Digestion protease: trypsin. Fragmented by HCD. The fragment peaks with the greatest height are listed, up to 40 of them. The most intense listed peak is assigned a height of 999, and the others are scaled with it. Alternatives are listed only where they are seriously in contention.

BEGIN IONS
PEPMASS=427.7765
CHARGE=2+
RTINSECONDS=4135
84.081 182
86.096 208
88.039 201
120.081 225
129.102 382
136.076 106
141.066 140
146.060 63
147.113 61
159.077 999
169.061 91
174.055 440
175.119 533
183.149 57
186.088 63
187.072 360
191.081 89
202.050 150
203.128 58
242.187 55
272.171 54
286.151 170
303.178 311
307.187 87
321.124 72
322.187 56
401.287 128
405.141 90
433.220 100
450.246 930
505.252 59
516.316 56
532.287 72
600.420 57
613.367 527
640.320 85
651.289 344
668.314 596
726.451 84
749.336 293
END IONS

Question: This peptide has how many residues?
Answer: Length: 7 residues.

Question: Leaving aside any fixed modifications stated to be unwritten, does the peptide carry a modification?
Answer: None to report.

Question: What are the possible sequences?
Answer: KLPDIIR (prob. 0.98)

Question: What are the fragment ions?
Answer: 84.081 (immonium K-NH3), 86.096 (immonium L/I), 88.039 (immonium D), 175.119 (y1), 242.187 (b2), 307.187 (y5(2+)), 401.287 (y3), 516.316 (y4), 613.367 (y5), 726.451 (y6)

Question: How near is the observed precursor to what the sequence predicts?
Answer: theoretical_mz=427.7765; error=-0.1 ppm.

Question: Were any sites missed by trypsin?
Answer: 1, on the C-terminal side of K1.

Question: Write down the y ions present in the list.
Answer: y1, y3, y4, y5 and y6.

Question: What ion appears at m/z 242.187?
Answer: Peak m/z 242.187 -> b2: the first 2 residues (KL), charge 1+.